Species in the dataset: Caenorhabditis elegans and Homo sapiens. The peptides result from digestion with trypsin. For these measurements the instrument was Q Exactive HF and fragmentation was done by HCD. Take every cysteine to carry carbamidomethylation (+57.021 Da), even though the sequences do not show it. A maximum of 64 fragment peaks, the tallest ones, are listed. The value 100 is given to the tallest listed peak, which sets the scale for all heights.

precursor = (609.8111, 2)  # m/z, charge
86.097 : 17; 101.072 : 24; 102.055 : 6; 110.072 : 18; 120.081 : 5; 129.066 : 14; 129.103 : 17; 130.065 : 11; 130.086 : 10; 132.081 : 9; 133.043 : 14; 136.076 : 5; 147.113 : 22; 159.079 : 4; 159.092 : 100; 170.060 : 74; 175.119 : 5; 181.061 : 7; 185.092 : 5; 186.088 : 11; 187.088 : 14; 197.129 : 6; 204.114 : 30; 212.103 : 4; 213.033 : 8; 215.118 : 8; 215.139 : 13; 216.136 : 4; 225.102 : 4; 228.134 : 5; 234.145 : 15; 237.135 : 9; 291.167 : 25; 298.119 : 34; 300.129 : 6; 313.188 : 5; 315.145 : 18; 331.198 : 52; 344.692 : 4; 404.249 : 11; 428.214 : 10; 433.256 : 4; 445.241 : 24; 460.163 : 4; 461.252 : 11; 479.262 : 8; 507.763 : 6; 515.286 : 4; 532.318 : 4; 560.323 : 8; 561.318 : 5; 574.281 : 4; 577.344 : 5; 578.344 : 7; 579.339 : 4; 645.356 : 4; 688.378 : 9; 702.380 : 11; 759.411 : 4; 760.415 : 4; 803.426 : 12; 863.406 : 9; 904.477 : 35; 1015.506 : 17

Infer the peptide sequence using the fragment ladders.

The neutral mass of the precursor (m/z 609.8111, 2+) is 1217.608 Da.

y-ion ladder, read starting at the C-terminus, from H2O plus a proton (19.018):
y1 147.113: +128.095 = K
y2 234.145: +87.032 = S
y3 331.198: +97.053 = P
y4 445.241: +114.043 = N
y6 645.356: +200.115 = tentatively L/I + S, or T + V, order unknown
y7 702.380: +57.024 = G
y8 803.426: +101.046 = T
y9 904.477: +101.051 = T
Whole peptide (MH+) minus the last y ion: 314.14 = tentatively Q + W, order unknown

Reading, N- to C-terminus: (314.14 Da)TTG(200.115 Da)NPSK (unresolved stretches are given as masses).

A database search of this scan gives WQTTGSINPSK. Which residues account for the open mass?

WQ accounts for the 314.14 gap (calc. 314.138).
SI accounts for the 200.115 gap (calc. 200.116).
Its calculated mass is 1217.604 Da, and the precursor gives 1217.608.

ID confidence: 99%
Peak identities: 147.113 y1, 234.145 y2, 331.198 y3, 445.241 y4, 645.356 y6, 702.380 y7, 803.426 y8, 904.477 y9, 315.145 b2, 129.103 y1-H2O, 130.086 y1-NH3, 216.136 y2-H2O, 313.188 y3-H2O, 428.214 y4-NH3, 1015.506 y10-NH3, 507.763 y10-H2O^2+, 298.119 b2-NH3, 185.092 internal PS, 212.103 internal NP, 228.134 internal IN, 86.097 Imm-L/I, 101.072 Imm-Q, 159.092 Imm-W
Probable second peptide in the scan: EIVHVQAGQCGNQIGSK (3+), giving 291.167 y3, 404.249 y4, 479.262 b4, 863.406 y8